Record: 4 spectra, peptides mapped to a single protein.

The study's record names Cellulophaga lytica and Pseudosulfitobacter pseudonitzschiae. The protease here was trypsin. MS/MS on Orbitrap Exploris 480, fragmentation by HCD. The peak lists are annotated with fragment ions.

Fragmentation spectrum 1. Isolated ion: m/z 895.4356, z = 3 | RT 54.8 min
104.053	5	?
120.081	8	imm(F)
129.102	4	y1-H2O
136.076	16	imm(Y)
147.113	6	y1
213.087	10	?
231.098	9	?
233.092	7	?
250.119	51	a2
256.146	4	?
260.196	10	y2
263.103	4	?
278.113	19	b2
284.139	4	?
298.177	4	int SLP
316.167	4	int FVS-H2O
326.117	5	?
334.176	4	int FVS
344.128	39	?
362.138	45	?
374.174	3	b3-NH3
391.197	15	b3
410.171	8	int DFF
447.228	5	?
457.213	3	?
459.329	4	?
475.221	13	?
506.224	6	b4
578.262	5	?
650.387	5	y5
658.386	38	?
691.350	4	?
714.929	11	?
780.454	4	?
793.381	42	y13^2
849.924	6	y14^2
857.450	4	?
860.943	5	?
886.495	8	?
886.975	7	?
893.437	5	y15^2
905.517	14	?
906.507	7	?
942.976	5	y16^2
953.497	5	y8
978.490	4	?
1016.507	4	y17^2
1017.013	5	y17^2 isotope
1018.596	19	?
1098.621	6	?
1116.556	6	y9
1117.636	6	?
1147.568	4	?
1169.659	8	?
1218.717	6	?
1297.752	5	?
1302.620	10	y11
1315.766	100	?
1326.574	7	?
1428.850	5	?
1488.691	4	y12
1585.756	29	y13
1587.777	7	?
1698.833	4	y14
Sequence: NYLDFFVSLPWGEYSTDKFDLK
Probability correct: 99%

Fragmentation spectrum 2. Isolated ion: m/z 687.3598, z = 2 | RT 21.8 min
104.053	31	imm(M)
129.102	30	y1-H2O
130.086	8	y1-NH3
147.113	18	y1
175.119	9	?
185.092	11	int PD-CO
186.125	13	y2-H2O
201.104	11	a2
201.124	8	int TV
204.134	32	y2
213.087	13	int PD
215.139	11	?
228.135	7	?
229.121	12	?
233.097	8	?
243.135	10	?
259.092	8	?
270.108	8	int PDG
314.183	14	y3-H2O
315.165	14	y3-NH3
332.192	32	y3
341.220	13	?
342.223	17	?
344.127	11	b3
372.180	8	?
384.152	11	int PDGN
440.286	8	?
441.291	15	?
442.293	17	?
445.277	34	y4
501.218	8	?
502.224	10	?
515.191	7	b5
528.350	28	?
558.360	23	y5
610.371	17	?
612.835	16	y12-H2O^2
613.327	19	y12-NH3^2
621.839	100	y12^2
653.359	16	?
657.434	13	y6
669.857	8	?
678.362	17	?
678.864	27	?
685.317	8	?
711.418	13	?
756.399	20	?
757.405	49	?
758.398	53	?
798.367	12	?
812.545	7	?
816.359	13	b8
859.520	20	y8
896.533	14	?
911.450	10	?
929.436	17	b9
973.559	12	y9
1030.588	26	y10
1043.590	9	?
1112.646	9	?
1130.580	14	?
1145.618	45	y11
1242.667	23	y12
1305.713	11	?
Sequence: MPDGNTTVIIQGK
Probability correct: 99%

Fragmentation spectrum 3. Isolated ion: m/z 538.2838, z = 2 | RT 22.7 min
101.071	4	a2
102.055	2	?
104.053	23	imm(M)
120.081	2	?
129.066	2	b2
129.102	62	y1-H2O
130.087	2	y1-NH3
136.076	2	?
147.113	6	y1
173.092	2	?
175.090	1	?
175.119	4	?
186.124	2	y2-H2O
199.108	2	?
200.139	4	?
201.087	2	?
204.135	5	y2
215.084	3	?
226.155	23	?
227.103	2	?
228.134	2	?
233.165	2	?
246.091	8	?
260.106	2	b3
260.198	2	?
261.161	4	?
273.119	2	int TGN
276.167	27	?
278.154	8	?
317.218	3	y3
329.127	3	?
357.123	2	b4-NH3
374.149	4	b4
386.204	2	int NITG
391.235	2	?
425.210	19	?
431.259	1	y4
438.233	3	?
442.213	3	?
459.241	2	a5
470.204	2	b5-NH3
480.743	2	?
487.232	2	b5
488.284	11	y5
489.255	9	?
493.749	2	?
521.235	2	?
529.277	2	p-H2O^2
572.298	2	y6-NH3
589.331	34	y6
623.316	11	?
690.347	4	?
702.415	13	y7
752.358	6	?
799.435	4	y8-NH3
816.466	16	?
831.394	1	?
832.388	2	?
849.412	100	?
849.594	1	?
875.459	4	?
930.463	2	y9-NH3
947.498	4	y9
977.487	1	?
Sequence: GAMNITGNLGK
Probability correct: 99%

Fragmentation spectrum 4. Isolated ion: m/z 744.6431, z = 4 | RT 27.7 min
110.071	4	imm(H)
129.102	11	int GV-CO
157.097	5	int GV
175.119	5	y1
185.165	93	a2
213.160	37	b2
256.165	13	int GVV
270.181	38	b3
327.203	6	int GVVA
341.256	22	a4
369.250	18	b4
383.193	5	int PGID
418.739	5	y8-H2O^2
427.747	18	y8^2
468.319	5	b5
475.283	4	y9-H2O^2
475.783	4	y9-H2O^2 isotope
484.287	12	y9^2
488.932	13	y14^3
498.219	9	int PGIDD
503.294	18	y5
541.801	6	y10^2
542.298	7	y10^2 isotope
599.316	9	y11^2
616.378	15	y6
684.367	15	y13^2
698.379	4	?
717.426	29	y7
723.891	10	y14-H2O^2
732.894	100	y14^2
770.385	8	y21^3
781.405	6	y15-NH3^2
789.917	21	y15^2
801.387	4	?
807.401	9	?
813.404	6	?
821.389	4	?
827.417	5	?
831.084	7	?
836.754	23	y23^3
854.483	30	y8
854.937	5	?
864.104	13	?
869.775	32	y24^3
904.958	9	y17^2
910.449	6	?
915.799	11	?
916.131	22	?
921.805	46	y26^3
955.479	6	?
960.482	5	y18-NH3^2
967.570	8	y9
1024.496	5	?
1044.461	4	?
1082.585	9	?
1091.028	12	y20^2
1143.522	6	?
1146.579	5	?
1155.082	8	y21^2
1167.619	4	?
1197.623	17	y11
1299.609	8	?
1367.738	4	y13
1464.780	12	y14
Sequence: VIGVVAQKDEQTENPGIDDIHTLGTVAR
Probability correct: 99%

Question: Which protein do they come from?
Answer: Lon protease (lon, F0RGJ1, Cellulophaga lytica).

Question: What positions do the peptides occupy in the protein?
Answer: VIGVVAQKDEQTENPGIDDIHTLGTVAR (79-106), MPDGNTTVIIQGK (113-125), NYLDFFVSLPWGEYSTDKFDLK (325-346), GAMNITGNLGK (654-664).

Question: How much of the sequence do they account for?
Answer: 9%, that is 74 of 814 residues.